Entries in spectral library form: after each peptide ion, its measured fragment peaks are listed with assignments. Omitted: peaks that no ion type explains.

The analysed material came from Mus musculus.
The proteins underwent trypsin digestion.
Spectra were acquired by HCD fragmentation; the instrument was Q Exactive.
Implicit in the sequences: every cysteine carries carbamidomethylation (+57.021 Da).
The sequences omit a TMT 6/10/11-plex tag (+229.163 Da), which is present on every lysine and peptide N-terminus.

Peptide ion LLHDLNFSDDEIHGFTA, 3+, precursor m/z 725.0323
102.056 = 2 "immonium E"
110.072 = 95 "immonium H"
120.081 = 17 "immonium F"
167.093 = 2 "internal HG-CO"
173.092 = 3 "y2-H2O"
191.103 = 4 "y2"
195.088 = 11 "internal HG"
201.124 = 8 "internal DL-CO"
229.119 = 3 "internal DL"
230.170 = 25 "whole tag"
234.124 = 4 "internal NF-CO"
251.151 = 5 "internal LH"
253.093 = 8 "internal HD"
262.119 = 2 "internal NF"
297.202 = 33 "b3^2"
308.173 = 2 "internal IHG"
315.259 = 10 "a1"
342.156 = 4 "internal HGF"
343.255 = 36 "b1"
354.716 = 100 "b4^2"
366.178 = 2 "internal LHD"
411.258 = 7 "b5^2"
428.344 = 6 "a2"
456.339 = 74 "b2"
459.768 = 3 "b6-NH3^2"
468.280 = 14 "b6^2"
514.242 = 2 "y5-H2O"
532.252 = 5 "y5"
541.815 = 2 "b7^2"
542.316 = 2 "b7^2 M+1"
565.404 = 4 "a3"
593.398 = 9 "b3"
691.846 = 3 "b10-NH3^2"
692.345 = 4 "b10-NH3^2 M+1"
700.357 = 3 "b10^2"
708.425 = 17 "b4"
756.367 = 2 "y7-H2O"
821.507 = 3 "b5"
935.553 = 3 "b6"
Confidence in the match: high

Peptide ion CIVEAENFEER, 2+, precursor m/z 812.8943
102.055 = 3 "immonium E"
112.087 = 4 "immonium R-NH3"
120.081 = 11 "immonium F"
158.093 = 6 "y1-NH3"
175.119 = 24 "y1"
230.170 = 100 "whole tag"
286.151 = 3 "y2-H2O"
287.136 = 3 "y2-NH3"
304.162 = 20 "y2"
362.206 = 15 "a1"
390.201 = 31 "b1"
475.291 = 7 "a2"
503.285 = 14 "b2"
574.359 = 3 "a3"
602.354 = 13 "b3"
677.288 = 3 "y5-NH3"
694.314 = 7 "y5"
703.400 = 4 "a4"
731.396 = 20 "b4"
802.435 = 9 "b5"
894.394 = 9 "y7"
931.475 = 8 "b6"
1023.436 = 4 "y8"
1045.526 = 6 "b7"
1122.509 = 6 "y9"
1235.588 = 4 "y10"
Confidence in the match: high

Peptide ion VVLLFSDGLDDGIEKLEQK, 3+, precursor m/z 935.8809
120.081 = 5 "immonium F"
213.160 = 5 "internal VL"
230.170 = 100 "whole tag"
301.244 = 30 "a1"
326.243 = 2 "internal VLL"
329.239 = 62 "b1"
376.276 = 18 "y1"
400.312 = 6 "a2"
428.307 = 54 "b2"
486.326 = 2 "y2-H2O"
487.307 = 6 "y2-NH3"
504.335 = 16 "y2"
513.397 = 4 "a3"
541.391 = 52 "b3"
552.363 = 13 "y5^2"
615.365 = 3 "y3-H2O"
616.884 = 6 "y6^2"
626.481 = 4 "a4"
633.377 = 12 "y3"
654.475 = 35 "b4"
657.414 = 2 "internal GIEK"
693.430 = 2 "y8-NH3^2"
701.937 = 48 "y8^2"
746.461 = 10 "y4"
750.443 = 2 "y9-H2O^2"
759.451 = 15 "y9^2"
773.549 = 2 "a5"
801.544 = 11 "b5"
816.965 = 2 "y10^2"
888.576 = 3 "b6"
902.017 = 17 "y12^2"
930.212 = 3 "prec-NH3^3"
1003.049 = 5 "y14^2"
1003.611 = 12 "b7"
1060.627 = 3 "b8"
1076.577 = 4 "y15^2"
1077.081 = 6 "y15^2 M+1"
1103.721 = 4 "y5"
1173.708 = 2 "b9"
1232.762 = 3 "y6"
1239.201 = 2 "y18^2"
1288.735 = 3 "b10"
1402.869 = 4 "y8"
Confidence in the match: high

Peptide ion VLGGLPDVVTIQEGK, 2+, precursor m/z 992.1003
213.087 = 11 "internal PD"
228.135 = 2 "internal LGG"
230.171 = 100 "whole tag"
301.244 = 31 "a1"
312.156 = 9 "internal PDV"
329.239 = 52 "b1"
376.276 = 15 "y1"
411.224 = 3 "internal PDVV"
414.327 = 4 "a2"
433.298 = 34 "y2"
442.323 = 22 "b2"
499.345 = 21 "b3"
528.371 = 6 "a4"
544.330 = 3 "y3-H2O"
556.366 = 57 "b4"
562.340 = 13 "y3"
641.456 = 25 "a5"
669.450 = 33 "b5"
672.388 = 4 "y4-H2O"
673.375 = 5 "y4-NH3"
690.400 = 13 "y4"
803.482 = 5 "y5"
881.531 = 14 "b7"
904.532 = 13 "y6"
980.602 = 5 "b8"
1003.600 = 6 "y7"
1079.667 = 1 "b9"
1102.662 = 5 "y8"
1103.669 = 5 "y8 M+1"
1162.697 = 1 "b10-H2O"
1297.725 = 1 "y10-NH3"
1314.745 = 10 "y10"
1315.754 = 12 "y10 M+1"
1654.953 = 2 "y14"
Confidence in the match: high

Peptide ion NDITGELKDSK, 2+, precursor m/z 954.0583
230.171 = 100 "whole tag"
316.218 = 4 "a1"
344.213 = 15 "b1"
376.276 = 17 "y1"
459.241 = 69 "b2"
463.308 = 55 "y2"
572.326 = 11 "b3"
578.335 = 8 "y3"
673.372 = 4 "b4"
722.905 = 11 "b9^2"
724.941 = 7 "y9^2"
859.435 = 9 "b6"
935.594 = 4 "y4"
945.547 = 9 "prec-NH3^2"
1048.678 = 6 "y5"
1444.810 = 4 "b9"
Confidence in the match: high